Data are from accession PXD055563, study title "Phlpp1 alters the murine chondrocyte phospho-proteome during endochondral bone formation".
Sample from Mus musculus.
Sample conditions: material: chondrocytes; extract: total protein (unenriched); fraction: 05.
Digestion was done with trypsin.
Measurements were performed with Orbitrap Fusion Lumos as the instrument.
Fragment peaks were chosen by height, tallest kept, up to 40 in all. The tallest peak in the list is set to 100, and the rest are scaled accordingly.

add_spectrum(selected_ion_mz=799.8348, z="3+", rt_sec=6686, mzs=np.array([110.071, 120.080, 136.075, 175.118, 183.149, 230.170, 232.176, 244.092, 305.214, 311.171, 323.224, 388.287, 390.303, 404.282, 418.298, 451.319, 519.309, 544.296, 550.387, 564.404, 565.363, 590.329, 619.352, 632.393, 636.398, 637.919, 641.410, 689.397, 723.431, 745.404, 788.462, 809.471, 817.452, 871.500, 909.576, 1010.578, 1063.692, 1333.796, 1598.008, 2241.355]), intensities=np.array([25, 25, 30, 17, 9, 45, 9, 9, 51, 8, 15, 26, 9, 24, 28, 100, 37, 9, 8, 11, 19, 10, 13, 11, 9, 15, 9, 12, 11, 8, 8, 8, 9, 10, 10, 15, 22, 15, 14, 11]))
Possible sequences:
1. [TMTpro]-VDLK[TMTpro]PLLSSLSANK[TMTpro] 99%
PTMs: a TMTpro tag on the N-terminus, a TMTpro tag on K4 and a TMTpro tag on K14; Molecular formula: C90[13C]21H192N20[15N]6O30; Calculated mass: 2396.4824 Da; Mass error: +0.1 ppm; Bond coverage: 10 of 13; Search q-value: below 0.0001; From protein: Eukaryotic translation initiation factor 4E transporter (Eif4enif1, Q9EST3); Position in protein: 406-419; Taxon: Mus musculus; Observed mass: 2396.483 Da
Fragment ions: {"451.32": "y1+", "305.21": "cleaved tag", "519.31": "b2+", "404.28": "b1+", "565.36": "y2+", "637.92": "b6++", "1010.58": "y7+", "1333.80": "y10+", "723.43": "y4+", "632.39": "b3+", "636.40": "y3+"}